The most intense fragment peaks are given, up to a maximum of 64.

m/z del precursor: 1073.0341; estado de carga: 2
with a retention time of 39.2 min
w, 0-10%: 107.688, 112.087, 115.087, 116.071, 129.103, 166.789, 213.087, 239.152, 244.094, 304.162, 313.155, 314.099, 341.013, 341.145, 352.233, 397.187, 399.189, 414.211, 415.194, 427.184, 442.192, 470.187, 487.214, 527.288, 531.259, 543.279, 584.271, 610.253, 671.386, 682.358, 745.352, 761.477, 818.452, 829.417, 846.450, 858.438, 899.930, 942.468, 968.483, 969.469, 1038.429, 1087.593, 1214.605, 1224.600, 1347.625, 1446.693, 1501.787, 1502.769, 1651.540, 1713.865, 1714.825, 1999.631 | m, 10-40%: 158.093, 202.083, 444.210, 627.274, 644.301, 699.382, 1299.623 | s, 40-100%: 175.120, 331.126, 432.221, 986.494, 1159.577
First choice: SNEIVRFPTDQLTPDQER
How sure: 99%
Lower-ranked matches: none
Modifications: none; Elemental formula: C91H145N27O33; Precursor mass error: +1.8 ppm; Source protein: Myeloperoxidase (MPO, P05164); Observed mass: 2144.054 Da; Stretches of unproven order: S1-N2, P8-D10, P14-D15
Matched peaks: 112.087 = Imm-R-17, 158.093 = y1-17, 175.120 = y1, 202.083 = b2, 213.087 = internal PD, 244.094 = internal NE, 304.162 = y2, 314.099 = b3-17, 331.126 = b3, 341.145 = internal PDQ, 414.211 = y3-18, 415.194 = y3-17, 427.184 = b4-17, 432.221 = y3, 442.192 = internal PTDQ, 444.210 = b4, 470.187 = internal PDQE, 543.279 = b5, 627.274 = y5-17, 644.301 = y5, 671.386 = a6, 682.358 = b6-17, 699.382 = b6, 745.352 = y6, 818.452 = a7, 829.417 = b7-17, 846.450 = b7, 858.438 = y7, 968.483 = y8-18, 969.469 = y8-17, 986.494 = y8, 1159.577 = b10, 1299.623 = y11, 1446.693 = y12, 1713.865 = b15

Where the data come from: The origin of the sample is Homo sapiens. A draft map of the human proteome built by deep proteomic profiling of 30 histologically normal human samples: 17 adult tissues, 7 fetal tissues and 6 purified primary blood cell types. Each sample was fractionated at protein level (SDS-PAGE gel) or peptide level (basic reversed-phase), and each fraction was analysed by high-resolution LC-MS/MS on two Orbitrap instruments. Experimental condition: clinical group: histologically normal; time: adult; material: B cells; extract: basic reversed-phase peptide fractionation; method: basic reversed-phase fractionation, LTQ Orbitrap Velos; fraction: 27. The fragments were produced by HCD.